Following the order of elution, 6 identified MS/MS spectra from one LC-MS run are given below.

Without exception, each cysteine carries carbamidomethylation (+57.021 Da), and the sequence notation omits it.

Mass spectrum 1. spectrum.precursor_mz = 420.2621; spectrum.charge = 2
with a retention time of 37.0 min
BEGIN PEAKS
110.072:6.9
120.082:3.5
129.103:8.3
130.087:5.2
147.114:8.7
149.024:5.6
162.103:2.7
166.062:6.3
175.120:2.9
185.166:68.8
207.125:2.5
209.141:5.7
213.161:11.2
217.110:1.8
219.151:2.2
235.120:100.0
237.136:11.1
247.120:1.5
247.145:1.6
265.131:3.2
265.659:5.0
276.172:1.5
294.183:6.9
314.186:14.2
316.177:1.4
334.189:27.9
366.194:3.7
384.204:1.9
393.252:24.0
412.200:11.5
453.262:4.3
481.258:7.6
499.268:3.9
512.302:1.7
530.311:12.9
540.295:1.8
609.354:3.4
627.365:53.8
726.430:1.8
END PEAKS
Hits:
#1 IVPHVFK (confident, 99%)
Protein match: Ubiquitin carboxyl-terminal hydrolase 11 (USP11, P51784); Protein's organism: Homo sapiens; Residues whose order the peaks leave open: none
Assigned peaks: 110.072 = immonium H, 120.082 = immonium F, 129.103 = y1-H2O, 130.087 = y1-NH3, 147.114 = y1, 185.166 = a2, 207.125 = internal PH-CO, 209.141 = internal HV-CO, 213.161 = b2, 219.151 = internal VF-CO, 235.120 = internal PH, 237.136 = internal HV, 247.145 = internal VF, 265.659 = y4++, 276.172 = y2-H2O, 294.183 = y2, 314.186 = y5++, 334.189 = internal VPH, 384.204 = internal HVF, 393.252 = y3, 481.258 = internal PHVF, 512.302 = y4-H2O, 530.311 = y4, 627.365 = y5, 726.430 = y6

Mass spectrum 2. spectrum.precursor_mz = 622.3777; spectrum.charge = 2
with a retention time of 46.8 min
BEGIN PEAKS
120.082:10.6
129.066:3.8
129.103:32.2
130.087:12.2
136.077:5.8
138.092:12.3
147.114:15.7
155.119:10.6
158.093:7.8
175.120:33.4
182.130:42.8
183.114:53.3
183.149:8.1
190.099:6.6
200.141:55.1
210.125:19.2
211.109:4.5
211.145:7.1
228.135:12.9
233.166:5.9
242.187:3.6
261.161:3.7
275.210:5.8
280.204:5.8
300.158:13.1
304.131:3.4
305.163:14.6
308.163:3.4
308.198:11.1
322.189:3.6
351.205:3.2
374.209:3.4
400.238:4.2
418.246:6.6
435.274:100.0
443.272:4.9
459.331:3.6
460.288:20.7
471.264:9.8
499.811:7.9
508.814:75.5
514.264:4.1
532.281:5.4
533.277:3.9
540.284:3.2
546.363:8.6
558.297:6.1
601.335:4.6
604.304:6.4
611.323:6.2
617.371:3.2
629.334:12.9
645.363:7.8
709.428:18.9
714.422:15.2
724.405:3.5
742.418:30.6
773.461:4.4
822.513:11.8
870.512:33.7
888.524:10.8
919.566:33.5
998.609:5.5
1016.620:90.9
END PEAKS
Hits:
#1 QVPPLYSALKK (confident, 99%)
Protein match: Pseudouridylate synthase TRUB1 (TRUB1, Q8WWH5); Protein's organism: Homo sapiens; Residues whose order the peaks leave open: Q1-V2, A8-L9
Assigned peaks: 129.103 = y1-H2O, 130.087 = y1-NH3, 136.077 = immonium Y, 147.114 = y1, 183.149 = internal PL-CO, 200.141 = a2, 210.125 = b2-H2O, 211.109 = b2-NH3, 211.145 = internal PL, 228.135 = b2, 242.187 = internal LK, 275.210 = y2, 308.163 = b3-NH3, 308.198 = internal PPL, 374.209 = internal PLY, 459.331 = y4, 460.288 = y8++, 471.264 = internal PPLY, 499.811 = y9-H2O++, 508.814 = y9++, 532.281 = internal PLYSA, 546.363 = y5, 558.297 = internal PPLYS, 629.334 = internal PPLYSA, 645.363 = internal PLYSAL, 709.428 = y6, 822.513 = y7, 919.566 = y8, 998.609 = y9-H2O, 1016.620 = y9

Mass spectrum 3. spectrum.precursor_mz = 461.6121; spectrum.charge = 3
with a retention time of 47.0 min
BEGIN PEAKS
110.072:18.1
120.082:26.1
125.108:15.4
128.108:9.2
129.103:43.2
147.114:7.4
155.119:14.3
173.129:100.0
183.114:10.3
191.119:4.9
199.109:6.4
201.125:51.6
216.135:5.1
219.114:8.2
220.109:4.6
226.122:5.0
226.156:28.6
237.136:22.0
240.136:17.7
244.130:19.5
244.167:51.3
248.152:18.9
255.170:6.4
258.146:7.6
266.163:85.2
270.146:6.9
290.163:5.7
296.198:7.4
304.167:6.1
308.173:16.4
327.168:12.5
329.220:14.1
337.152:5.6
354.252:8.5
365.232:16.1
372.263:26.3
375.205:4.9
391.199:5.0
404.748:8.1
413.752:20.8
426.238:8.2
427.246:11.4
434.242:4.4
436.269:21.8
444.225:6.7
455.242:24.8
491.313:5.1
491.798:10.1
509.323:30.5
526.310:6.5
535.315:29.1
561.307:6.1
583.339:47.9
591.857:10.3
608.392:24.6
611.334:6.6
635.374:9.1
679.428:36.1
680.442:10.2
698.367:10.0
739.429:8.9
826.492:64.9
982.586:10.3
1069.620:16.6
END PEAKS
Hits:
#1 LSLSGVFAVHKPK (confident, 99%)
Protein match: Pseudouridylate synthase TRUB1 (TRUB1, Q8WWH5); Protein's organism: Homo sapiens; Residues whose order the peaks leave open: G5-V6
Assigned peaks: 110.072 = immonium H, 120.082 = immonium F, 129.103 = y1-H2O, 147.114 = y1, 173.129 = a2, 183.114 = b2-H2O, 191.119 = internal FA-CO, 201.125 = b2, 219.114 = internal FA, 226.122 = internal SGV-H2O, 226.156 = y2-H2O, 237.136 = internal VH, 240.136 = internal LSG-H2O, 244.130 = internal SGV, 244.167 = y2, 258.146 = internal LSG, 266.163 = internal HK, 296.198 = b3-H2O, 304.167 = internal GVF, 308.173 = internal AVH, 354.252 = y3-H2O, 365.232 = internal VHK, 372.263 = y3, 375.205 = internal GVFA, 391.199 = internal SGVF, 413.752 = y7++, 436.269 = internal AVHK, 455.242 = internal FAVH, 491.313 = y4-H2O, 491.798 = y9++, 509.323 = y4, 526.310 = y10-H2O++, 535.315 = y10++, 583.339 = y11-NH3++, 591.857 = y11++, 608.392 = y5, 635.374 = y12++, 679.428 = y6, 826.492 = y7, 982.586 = y9, 1069.620 = y10

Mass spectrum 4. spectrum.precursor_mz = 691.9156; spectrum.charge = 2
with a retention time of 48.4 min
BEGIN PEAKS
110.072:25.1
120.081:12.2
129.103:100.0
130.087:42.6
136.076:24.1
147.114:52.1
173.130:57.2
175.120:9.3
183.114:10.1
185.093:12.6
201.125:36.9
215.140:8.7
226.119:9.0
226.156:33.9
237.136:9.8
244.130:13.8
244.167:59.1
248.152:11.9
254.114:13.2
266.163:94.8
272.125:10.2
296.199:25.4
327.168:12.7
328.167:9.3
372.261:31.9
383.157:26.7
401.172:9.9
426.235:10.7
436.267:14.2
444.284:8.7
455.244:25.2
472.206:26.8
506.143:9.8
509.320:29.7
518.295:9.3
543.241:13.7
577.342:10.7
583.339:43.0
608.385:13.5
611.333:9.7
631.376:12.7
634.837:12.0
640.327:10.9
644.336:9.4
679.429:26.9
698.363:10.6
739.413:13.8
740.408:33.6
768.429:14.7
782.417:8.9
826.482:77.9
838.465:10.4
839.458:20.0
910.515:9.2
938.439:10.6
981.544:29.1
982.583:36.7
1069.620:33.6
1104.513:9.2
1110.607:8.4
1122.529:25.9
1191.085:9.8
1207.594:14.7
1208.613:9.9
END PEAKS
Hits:
#1 LSLSGVFAVHKPK (confident, 99%)
Protein match: Pseudouridylate synthase TRUB1 (TRUB1, Q8WWH5); Protein's organism: Homo sapiens; Residues whose order the peaks leave open: L1-S2, G5-V6
Assigned peaks: 110.072 = immonium H, 120.081 = immonium F, 129.103 = y1-H2O, 130.087 = y1-NH3, 147.114 = y1, 173.130 = a2, 183.114 = b2-H2O, 201.125 = b2, 226.119 = internal SGV-H2O, 226.156 = y2-H2O, 237.136 = internal VH, 244.130 = internal SGV, 244.167 = y2, 266.163 = internal HK, 296.199 = b3-H2O, 372.261 = y3, 436.267 = internal AVHK, 455.244 = internal FAVH, 509.320 = y4, 583.339 = y11-NH3++, 608.385 = y5, 679.429 = y6, 826.482 = y7, 982.583 = y9, 1069.620 = y10

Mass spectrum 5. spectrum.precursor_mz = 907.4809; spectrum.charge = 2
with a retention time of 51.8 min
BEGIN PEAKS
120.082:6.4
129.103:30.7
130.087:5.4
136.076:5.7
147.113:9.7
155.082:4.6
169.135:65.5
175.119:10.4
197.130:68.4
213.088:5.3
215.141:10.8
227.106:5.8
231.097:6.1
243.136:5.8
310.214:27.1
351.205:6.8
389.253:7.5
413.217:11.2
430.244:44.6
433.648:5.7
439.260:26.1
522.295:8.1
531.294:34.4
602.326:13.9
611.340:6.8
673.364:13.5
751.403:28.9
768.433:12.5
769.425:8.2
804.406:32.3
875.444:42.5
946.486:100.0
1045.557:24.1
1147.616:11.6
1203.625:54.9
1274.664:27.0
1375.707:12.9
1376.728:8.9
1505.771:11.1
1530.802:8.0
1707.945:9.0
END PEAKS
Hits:
#1 PVLETAGTVAAMAATPSAR (confident, 99%)
Protein match: Pseudouridylate synthase TRUB1 (TRUB1, Q8WWH5); Protein's organism: Homo sapiens; Residues whose order the peaks leave open: P1-V2, G7-T8, P16-A18
Assigned peaks: 169.135 = a2, 175.119 = y1, 197.130 = b2, 213.088 = internal ET-H2O, 215.141 = internal LE-CO, 231.097 = internal ET, 243.136 = internal LE, 310.214 = b3, 413.217 = y4-NH3, 430.244 = y4, 439.260 = b4, 522.295 = b5-H2O, 531.294 = y5, 602.326 = y6, 611.340 = b6, 673.364 = y7, 751.403 = b8-H2O, 769.425 = b8, 804.406 = y8, 875.444 = y9, 946.486 = y10, 1045.557 = y11, 1203.625 = y13, 1274.664 = y14, 1375.707 = y15

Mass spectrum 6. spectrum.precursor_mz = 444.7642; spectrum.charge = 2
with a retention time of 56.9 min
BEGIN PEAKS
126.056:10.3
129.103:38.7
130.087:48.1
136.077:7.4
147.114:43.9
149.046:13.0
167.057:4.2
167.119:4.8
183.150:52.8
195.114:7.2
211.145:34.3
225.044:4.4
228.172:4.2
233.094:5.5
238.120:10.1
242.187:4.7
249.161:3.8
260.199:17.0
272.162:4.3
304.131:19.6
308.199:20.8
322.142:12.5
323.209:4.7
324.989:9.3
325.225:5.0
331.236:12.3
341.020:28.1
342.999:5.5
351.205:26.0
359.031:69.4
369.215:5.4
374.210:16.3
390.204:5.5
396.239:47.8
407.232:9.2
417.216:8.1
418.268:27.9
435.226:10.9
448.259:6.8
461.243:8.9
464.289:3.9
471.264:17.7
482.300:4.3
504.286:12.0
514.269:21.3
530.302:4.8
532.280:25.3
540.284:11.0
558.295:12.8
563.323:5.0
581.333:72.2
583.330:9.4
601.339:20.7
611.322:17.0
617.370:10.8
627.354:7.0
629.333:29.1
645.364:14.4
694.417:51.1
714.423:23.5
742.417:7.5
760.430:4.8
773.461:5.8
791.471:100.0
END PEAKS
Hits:
#1 PPLYSALK (confident, 99%)
Protein match: Pseudouridylate synthase TRUB1 (TRUB1, Q8WWH5); Protein's organism: Homo sapiens; Residues whose order the peaks leave open: none
Assigned peaks: 129.103 = y1-H2O, 130.087 = y1-NH3, 136.077 = immonium Y, 147.114 = y1, 167.119 = a2, 183.150 = internal PL-CO, 195.114 = b2, 211.145 = internal PL, 242.187 = y2-H2O, 260.199 = y2, 272.162 = internal SAL, 304.131 = internal YSA-H2O, 308.199 = b3, 322.142 = internal YSA, 331.236 = y3, 374.210 = internal PLY, 396.239 = y7++, 418.268 = y4, 435.226 = internal LYSA, 461.243 = internal PLYS, 471.264 = b4, 530.302 = a5, 532.280 = internal PLYSA, 540.284 = b5-H2O, 558.295 = b5, 563.323 = y5-H2O, 581.333 = y5, 601.339 = a6, 611.322 = b6-H2O, 629.333 = b6, 645.364 = internal PLYSAL, 694.417 = y6, 714.423 = a7, 742.417 = b7, 773.461 = y7-H2O, 791.471 = y7

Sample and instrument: Sampled organism(s): Homo sapiens. Note that fragmentation was by HCD.